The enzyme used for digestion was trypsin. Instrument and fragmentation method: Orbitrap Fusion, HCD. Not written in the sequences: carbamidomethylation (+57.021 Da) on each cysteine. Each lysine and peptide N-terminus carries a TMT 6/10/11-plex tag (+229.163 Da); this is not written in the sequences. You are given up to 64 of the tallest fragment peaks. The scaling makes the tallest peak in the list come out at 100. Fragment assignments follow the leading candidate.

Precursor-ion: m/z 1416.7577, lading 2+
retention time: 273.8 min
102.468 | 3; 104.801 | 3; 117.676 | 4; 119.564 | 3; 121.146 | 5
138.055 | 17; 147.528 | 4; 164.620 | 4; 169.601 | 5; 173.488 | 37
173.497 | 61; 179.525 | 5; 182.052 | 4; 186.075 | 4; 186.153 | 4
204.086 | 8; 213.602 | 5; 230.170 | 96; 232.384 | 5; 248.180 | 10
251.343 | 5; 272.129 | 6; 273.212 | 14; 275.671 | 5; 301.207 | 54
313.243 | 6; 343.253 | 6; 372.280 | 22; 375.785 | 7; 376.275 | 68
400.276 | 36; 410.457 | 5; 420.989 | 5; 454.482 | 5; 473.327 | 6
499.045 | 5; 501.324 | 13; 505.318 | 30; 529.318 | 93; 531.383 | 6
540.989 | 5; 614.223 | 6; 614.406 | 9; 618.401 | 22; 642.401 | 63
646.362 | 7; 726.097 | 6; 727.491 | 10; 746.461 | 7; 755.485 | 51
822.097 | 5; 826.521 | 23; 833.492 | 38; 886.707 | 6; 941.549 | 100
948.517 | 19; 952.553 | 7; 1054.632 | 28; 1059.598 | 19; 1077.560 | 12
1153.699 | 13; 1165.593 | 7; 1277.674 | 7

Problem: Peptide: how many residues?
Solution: Residue count: 21.

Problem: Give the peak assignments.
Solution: 230.170 -> intact tag, 273.212 -> a1, 301.207 -> b1, 372.280 -> a2, 376.275 -> y1, 400.276 -> b2, 501.324 -> a3, 505.318 -> y2, 529.318 -> b3, 614.406 -> a4, 618.401 -> y3, 642.401 -> b4, 727.491 -> a5, 746.461 -> y4, 755.485 -> b5, 826.521 -> b6, 833.492 -> y5, 941.549 -> b7, 948.517 -> y6, 1054.632 -> b8, 1077.560 -> y7, 1153.699 -> b9, 1277.674 -> y9

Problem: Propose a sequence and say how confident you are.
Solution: AVELLADIVQNCSLEDSQIEK
Reliability: 99%

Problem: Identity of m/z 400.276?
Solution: That peak, m/z 400.276, is b2: the first 2 residues (AV), charge 1+.

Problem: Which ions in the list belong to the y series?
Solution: y1, y2, y3, y4, y5, y6, y7 and y9.

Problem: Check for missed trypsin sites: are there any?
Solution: No missed cleavages.

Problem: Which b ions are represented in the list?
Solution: b1, b2, b3, b4, b5, b6, b7, b8 and b9.